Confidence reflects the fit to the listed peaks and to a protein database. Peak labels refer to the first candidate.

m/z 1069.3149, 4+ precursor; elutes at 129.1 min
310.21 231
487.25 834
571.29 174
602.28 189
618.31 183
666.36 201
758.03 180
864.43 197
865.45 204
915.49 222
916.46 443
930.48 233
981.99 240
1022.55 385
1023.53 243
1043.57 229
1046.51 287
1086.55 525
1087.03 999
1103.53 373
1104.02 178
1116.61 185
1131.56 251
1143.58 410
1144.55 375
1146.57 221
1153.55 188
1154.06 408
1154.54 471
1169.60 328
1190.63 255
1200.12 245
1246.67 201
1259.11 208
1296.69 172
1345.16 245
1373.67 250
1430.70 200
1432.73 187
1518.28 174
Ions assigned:
666.36  y5
1022.55  y9
1169.60  y10
1430.70  y12
915.49  y16²⁺
1116.61  y20²⁺
1246.67  y22²⁺
1043.57  y28³⁺
1146.57  b11
602.28  b6-H2O
1432.73  b14-NH3
Proposed peptide: YAATVNGLINEFVGSFVLFFAALGLTKNFFGAEVLQFMK (0.60) / anything else (0.40)

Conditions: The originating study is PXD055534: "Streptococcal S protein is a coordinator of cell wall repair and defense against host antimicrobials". Organism: Streptococcus pneumoniae D39. Sample conditions: strain: D39; material: cell lysate; medium: C+Y medium; time: exponential phase (OD600 0.2); extract: GFP-Trap pull-down. Proteolysis: trypsin. Measured on Orbitrap Exploris 480.